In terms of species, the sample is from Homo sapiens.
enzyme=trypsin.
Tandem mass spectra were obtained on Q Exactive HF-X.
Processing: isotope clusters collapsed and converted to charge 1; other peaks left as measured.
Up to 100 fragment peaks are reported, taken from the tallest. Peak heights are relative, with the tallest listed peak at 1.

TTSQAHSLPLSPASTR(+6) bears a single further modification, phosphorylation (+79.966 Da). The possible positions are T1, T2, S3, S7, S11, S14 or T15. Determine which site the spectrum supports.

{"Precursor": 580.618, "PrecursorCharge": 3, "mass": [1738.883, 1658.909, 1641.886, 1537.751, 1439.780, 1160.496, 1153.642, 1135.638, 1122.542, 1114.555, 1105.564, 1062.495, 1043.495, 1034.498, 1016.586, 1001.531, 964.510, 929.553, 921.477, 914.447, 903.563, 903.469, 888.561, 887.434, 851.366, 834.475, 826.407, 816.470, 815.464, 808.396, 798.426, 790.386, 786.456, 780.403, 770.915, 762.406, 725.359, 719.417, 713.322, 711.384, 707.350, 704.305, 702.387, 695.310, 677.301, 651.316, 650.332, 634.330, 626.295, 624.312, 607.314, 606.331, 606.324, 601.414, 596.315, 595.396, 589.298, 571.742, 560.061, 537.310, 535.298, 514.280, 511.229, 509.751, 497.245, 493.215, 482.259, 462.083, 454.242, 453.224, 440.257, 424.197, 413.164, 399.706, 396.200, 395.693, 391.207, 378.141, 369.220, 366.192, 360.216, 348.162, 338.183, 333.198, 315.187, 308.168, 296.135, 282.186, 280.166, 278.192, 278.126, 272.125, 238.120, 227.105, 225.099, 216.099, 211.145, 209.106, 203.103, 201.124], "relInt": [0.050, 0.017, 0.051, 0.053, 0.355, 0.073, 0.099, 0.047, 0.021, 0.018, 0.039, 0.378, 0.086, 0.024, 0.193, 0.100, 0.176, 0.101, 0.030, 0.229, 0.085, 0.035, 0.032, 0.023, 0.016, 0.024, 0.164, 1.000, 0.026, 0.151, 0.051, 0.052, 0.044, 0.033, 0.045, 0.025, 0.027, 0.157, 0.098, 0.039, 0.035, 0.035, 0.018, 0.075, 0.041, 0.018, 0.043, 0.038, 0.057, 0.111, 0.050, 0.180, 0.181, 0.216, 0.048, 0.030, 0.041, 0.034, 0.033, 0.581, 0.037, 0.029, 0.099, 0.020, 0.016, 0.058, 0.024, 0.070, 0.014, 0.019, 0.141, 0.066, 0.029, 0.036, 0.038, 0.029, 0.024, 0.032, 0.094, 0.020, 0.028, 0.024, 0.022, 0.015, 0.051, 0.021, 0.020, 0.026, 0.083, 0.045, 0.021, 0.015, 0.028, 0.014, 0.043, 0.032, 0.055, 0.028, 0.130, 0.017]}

Position of the modification: S11. Written out: TTSQAHSLPLS(ph)PASTR(+6). For y3 at 369.220, y4 at 440.257 and y5 at 537.310, S11 gives a match and placement on S14 gives none. The ion evidence from b7 at 713.322, b8 at 826.407 and y8 at 914.447 matches a modified S11 and not a modification on S7. What is seen for y3 at 369.220, y4 at 440.257 and y5 at 537.310 fits S11 and does not fit T15.

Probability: 99%
Ion assignments:
* 201.124 = internal SL
* 203.103 = b2
* 209.106 = internal AH
* 211.145 = internal LP
* 216.099 = internal SQ
* 225.099 = internal HS
* 272.125 = b3-18
* 278.126 = internal AHS-18
* 282.186 = y2
* 296.135 = internal AHS
* 338.183 = internal HSL
* 348.162 = b7-18^2
* 360.216 = y7-98^2
* 369.220 = y3
* 378.141 = internal PLS(ph)
* 424.197 = internal SQAH
* 440.257 = y4
* 453.224 = b9-18^2
* 537.310 = y5
* 606.331 = y6-98
* 626.295 = b6
* 695.310 = b7-18
* 704.305 = y6
* 713.322 = b7
* 719.417 = y7-98
* 770.915 = y15-98^2
* 808.396 = b8-18
* 816.470 = y8-98
* 826.407 = b8
* 914.447 = y8
* 929.553 = y9-98
* 1016.586 = y10-98
* 1105.564 = b11-98
* 1114.555 = y10
* 1153.642 = y11-98
* 1439.780 = y14-98
* 1537.751 = y14